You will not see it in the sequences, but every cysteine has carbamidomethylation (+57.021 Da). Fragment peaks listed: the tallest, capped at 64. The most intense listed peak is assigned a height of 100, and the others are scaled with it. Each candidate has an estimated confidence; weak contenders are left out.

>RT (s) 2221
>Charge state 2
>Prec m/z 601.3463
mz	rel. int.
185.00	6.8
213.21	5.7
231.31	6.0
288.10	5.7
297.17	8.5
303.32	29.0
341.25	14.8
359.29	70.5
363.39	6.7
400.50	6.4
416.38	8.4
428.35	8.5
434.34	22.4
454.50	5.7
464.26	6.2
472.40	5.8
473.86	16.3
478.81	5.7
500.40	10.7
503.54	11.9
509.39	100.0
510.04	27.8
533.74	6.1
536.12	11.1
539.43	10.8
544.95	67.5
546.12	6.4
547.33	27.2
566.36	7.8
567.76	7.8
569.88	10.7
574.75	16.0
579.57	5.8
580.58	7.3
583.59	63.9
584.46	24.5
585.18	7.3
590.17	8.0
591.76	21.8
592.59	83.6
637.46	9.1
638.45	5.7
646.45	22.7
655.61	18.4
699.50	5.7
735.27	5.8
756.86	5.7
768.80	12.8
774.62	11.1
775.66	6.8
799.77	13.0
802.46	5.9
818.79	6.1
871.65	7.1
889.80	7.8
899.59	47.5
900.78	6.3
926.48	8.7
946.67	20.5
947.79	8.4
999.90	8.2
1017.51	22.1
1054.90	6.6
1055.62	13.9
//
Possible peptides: {"LAAGDKVIASEK": "very high"}
Modifications: none | Precursor error: +5.5 ppm | Intensity explained: 49% | Cleavages seen: 11 of 11 | Protein match: Large ribosomal subunit protein uL2 (rplB, B5ZYT8) | Location: 110-121 | Precursor neutral mass: 1200.678 Da | Stretches of unproven order: none
Peaks accounted for:
363.39: y3 +SEK
434.34: y4 +A
547.33: y5 +I
646.45: y6 +V
774.62: y7 +K
889.80: y8 +D
946.67: y9 +G
473.86: y9^2+
1017.51: y10 +A
509.39: y10^2+
544.95: y11^2+ +A
428.35: b5
655.61: b7 +KV
768.80: b8 +I
926.48: b10 +AS
1055.62: b11 +E
416.38: y4-H2O
871.65: y8-H2O
539.43: b6-NH3
637.46: b7-H2O
592.59: precursor-H2O^2+
775.66: y7 isotope
947.79: y9 isotope

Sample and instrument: Bacteroid proteomes of near isogenic Rhizobium leguminosarum strains were compared between pea nodules (bv. viciae A34) and common bean nodules (bv. phaseoli 4292). Absolute protein abundance was measured with a Hi3 spike-in standard, using three biological replicates each run three times. Sample details: material: root nodule bacteroids. Enzymatic digestion was performed using trypsin. Fragment spectra were generated by CID and measured on LTQ Orbitrap. Low-resolution MS/MS; allow 0.5 m/z on fragment masses.